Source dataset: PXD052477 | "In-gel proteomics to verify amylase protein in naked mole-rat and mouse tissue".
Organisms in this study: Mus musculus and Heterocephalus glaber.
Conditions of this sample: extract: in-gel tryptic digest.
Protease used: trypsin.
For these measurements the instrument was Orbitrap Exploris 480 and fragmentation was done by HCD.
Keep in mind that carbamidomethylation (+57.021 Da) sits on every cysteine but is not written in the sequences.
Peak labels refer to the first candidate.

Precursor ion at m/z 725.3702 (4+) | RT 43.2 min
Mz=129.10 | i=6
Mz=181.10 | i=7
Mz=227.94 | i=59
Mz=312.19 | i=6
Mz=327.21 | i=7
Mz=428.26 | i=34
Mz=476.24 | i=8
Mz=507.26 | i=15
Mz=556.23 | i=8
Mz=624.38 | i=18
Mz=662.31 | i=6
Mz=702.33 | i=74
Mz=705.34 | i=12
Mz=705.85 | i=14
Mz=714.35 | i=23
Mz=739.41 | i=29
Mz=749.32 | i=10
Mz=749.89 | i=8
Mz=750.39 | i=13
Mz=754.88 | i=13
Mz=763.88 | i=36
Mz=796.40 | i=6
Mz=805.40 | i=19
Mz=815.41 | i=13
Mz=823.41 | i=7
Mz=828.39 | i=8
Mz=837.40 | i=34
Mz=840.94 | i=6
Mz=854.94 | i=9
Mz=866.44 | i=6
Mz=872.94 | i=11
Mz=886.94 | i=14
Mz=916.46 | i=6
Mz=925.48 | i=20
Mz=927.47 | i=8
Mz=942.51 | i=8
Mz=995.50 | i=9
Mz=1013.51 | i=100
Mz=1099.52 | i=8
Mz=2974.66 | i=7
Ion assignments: 476.24: y(4), 702.33: y(6), 815.41: y(7), 916.46: y(8), 1013.51: y(9), 507.26: y(9)++, 327.21: b(3), 428.26: b(4), 624.38: b(6), 739.41: b(7), 925.48: b(8), 714.35: b(13)++, 763.88: b(14)++, 837.40: b(15)++, 886.94: b(16)++, 129.10: y(1)-H2O, 995.50: y(9)-H2O, 705.34: b(13)-H2O++, 754.88: b(14)-H2O++, 828.39: b(15)-H2O++, 312.19: int. LPT, 556.23: int. PEEEA, 705.85: b(13)-H2O++ isotope
Hits:
1. RVATPVDWKDGDSVM(+15.99)VLPTIPEEEAK - near certain, 99%
Mods: oxidation on M15
Share of listed intensity explained: 72%
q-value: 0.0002
Source protein: Peroxiredoxin-6 (Prdx6, G5ART4)